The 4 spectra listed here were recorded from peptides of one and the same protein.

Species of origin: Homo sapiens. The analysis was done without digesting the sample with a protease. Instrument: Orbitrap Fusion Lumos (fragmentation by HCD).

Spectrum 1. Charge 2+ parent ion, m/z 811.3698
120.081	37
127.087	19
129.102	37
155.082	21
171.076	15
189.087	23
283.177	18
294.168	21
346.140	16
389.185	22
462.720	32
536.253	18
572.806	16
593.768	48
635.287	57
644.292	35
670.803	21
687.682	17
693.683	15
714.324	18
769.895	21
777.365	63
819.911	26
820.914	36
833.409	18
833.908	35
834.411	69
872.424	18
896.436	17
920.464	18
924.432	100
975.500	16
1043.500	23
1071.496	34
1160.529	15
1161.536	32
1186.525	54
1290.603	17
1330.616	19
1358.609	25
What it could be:
  RHPDEAAFFDTASTG (prob. 99%)
Explained peaks:
120.081	37	imm(F)
127.087	19	none
129.102	37	none
155.082	21	none
171.076	15	internal ST-H2O
189.087	23	internal ST
283.177	18	none
294.168	21	b2
346.140	16	none
389.185	22	b7 2+
462.720	32	b8 2+
536.253	18	b9 2+
572.806	16	none
593.768	48	b10 2+
635.287	57	b5
644.292	35	b11 2+
670.803	21	b12-H2O 2+
687.682	17	none
693.683	15	none
714.324	18	b13-H2O 2+
769.895	21	none
777.365	63	b7
819.911	26	none
820.914	36	none
833.409	18	none
833.908	35	none
834.411	69	none
872.424	18	none
896.436	17	a8
920.464	18	none
924.432	100	b8
975.500	16	none
1043.500	23	a9
1071.496	34	b9
1160.529	15	none
1161.536	32	none
1186.525	54	b10
1290.603	17	none
1330.616	19	a12
1358.609	25	b12

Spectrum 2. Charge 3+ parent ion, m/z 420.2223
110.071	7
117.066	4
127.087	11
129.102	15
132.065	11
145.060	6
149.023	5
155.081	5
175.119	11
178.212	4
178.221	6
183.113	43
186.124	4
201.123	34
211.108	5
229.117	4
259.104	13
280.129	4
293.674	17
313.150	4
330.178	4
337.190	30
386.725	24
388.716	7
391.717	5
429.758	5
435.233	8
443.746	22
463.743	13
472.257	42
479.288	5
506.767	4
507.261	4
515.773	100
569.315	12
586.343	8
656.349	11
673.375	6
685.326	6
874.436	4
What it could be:
  EVSGNVSPGTRR (prob. 99%)
Explained peaks:
110.071	7	none
117.066	4	internal SG-CO
127.087	11	internal PG-CO
129.102	15	none
132.065	11	none
145.060	6	internal SG
149.023	5	none
155.081	5	internal PG
175.119	11	y1
178.212	4	none
178.221	6	none
183.113	43	none
186.124	4	none
201.123	34	a2
211.108	5	b2-H2O
229.117	4	b2
259.104	13	internal SGN
280.129	4	none
293.674	17	y5 2+
313.150	4	none
330.178	4	none
337.190	30	y6 2+
386.725	24	y7 2+
388.716	7	none
391.717	5	none
429.758	5	none
435.233	8	y8-NH3 2+
443.746	22	y8 2+
463.743	13	y9-NH3 2+
472.257	42	y9 2+
479.288	5	none
506.767	4	y10-H2O 2+
507.261	4	y10-NH3 2+
515.773	100	y10 2+
569.315	12	y5-NH3
586.343	8	y5
656.349	11	y6-NH3
673.375	6	y6
685.326	6	none
874.436	4	none

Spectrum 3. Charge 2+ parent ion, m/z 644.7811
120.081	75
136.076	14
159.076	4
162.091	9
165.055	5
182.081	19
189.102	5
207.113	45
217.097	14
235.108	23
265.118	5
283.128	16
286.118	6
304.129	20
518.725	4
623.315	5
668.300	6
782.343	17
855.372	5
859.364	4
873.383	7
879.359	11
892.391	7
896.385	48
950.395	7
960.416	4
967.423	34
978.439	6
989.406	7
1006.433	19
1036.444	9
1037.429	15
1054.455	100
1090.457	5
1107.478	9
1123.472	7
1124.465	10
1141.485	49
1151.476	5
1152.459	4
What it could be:
  FSSANNRDNTY (prob. 99%)
Explained peaks:
120.081	75	imm(F)
136.076	14	imm(Y)
159.076	4	internal SA
162.091	9	none
165.055	5	none
182.081	19	y1
189.102	5	none
207.113	45	a2
217.097	14	b2-H2O
235.108	23	b2
265.118	5	y2-H2O
283.128	16	y2
286.118	6	none
304.129	20	b3-H2O
518.725	4	y9-H2O 2+
623.315	5	none
668.300	6	y5
782.343	17	y6
855.372	5	none
859.364	4	none
873.383	7	none
879.359	11	y7-NH3
892.391	7	b8
896.385	48	y7
950.395	7	y8-NH3
960.416	4	none
967.423	34	y8
978.439	6	a9
989.406	7	b9-NH3
1006.433	19	b9
1036.444	9	y9-H2O
1037.429	15	y9-NH3
1054.455	100	y9
1090.457	5	b10-NH3
1107.478	9	b10
1123.472	7	y10-H2O
1124.465	10	y10-NH3
1141.485	49	y10
1151.476	5	none
1152.459	4	none

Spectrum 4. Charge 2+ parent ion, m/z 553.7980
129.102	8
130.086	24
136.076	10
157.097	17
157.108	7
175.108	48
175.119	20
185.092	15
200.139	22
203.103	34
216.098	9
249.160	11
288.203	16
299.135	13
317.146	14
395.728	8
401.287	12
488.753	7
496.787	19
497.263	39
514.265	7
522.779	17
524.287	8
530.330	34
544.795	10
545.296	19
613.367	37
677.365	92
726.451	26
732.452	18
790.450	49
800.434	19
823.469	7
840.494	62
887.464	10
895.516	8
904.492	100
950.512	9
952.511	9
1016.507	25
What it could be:
  TTNIM[+15.9949]EILR (prob. 99%)
Explained peaks:
129.102	8	none
130.086	24	none
136.076	10	none
157.097	17	none
157.108	7	y1-H2O
175.108	48	a2
175.119	20	y1
185.092	15	b2-H2O
200.139	22	none
203.103	34	b2
216.098	9	internal TN
249.160	11	none
288.203	16	y2
299.135	13	b3-H2O
317.146	14	b3
395.728	8	y6 2+
401.287	12	y3
488.753	7	none
496.787	19	none
497.263	39	none
514.265	7	none
522.779	17	none
524.287	8	none
530.330	34	y4
544.795	10	parent-H2O 2+
545.296	19	none
613.367	37	y5-CH4SO
677.365	92	y5
726.451	26	y6-CH4SO
732.452	18	none
790.450	49	y6
800.434	19	none
823.469	7	none
840.494	62	y7-CH4SO
887.464	10	y7-NH3
895.516	8	none
904.492	100	y7
950.512	9	none
952.511	9	none
1016.507	25	none

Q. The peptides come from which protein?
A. Fibrinogen alpha chain (FGA, P02671).

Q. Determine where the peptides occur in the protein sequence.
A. TTNIMEILR (106-114), FSSANNRDNTY (117-127), EVSGNVSPGTRR (415-426), RHPDEAAFFDTASTG (512-526).

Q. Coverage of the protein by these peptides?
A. covered=47; length=866 residues; coverage=5%